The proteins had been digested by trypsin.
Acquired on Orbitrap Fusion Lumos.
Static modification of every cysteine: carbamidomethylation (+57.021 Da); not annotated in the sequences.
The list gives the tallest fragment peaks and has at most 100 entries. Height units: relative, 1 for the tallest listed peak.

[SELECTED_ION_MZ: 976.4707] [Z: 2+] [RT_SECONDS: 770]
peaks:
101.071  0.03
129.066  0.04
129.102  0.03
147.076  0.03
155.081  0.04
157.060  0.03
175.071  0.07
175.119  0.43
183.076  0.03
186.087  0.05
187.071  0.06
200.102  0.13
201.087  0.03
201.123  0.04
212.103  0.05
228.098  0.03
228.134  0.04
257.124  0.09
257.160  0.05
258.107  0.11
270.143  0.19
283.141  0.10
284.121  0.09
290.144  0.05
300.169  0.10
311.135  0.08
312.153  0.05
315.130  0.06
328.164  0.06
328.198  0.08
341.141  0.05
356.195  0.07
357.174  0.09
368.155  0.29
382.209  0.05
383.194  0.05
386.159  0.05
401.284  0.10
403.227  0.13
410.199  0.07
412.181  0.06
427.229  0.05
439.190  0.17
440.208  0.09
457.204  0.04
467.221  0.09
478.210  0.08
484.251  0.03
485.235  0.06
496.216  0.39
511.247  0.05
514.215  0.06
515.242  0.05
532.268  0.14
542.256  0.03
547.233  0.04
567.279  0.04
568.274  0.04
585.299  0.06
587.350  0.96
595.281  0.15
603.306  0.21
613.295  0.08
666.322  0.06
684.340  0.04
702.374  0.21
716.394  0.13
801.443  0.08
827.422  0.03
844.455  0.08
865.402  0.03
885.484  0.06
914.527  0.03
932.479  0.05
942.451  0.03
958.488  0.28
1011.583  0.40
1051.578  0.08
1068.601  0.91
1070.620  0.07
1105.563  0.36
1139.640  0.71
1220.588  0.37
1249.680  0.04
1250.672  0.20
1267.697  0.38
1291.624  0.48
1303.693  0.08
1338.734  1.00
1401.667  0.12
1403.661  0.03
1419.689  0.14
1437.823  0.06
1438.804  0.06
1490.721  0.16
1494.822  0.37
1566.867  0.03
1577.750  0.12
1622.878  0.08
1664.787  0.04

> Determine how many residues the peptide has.
Peptide length = 18 residues.

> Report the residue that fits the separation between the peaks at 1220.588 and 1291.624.
With a residue mass of 71.037, alanine (A) matches the gap of 71.036.

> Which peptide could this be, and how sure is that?
SSLSSAQADFNQLAELDR (0.99)

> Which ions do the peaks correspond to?
immonium Q 101.071, a2 147.076, b2-H2O 157.060, b2 175.071, y1 175.119, b3-H2O 270.143, y2 290.144, int(QAD) 315.130, int(NQL) 356.195, b4-H2O 357.174, y3 403.227, int(NQLA) 427.229, b6-H2O 515.242, y4 532.268, y5-H2O 585.299, y5 603.306, y6 716.394, y7-NH3 827.422, y7 844.455, y8 958.488, y9 1105.563, y10 1220.588, y11 1291.624, y12-H2O 1401.667, y12 1419.689, y13 1490.721, y14 1577.750, y15 1664.787

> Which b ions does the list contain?
b2.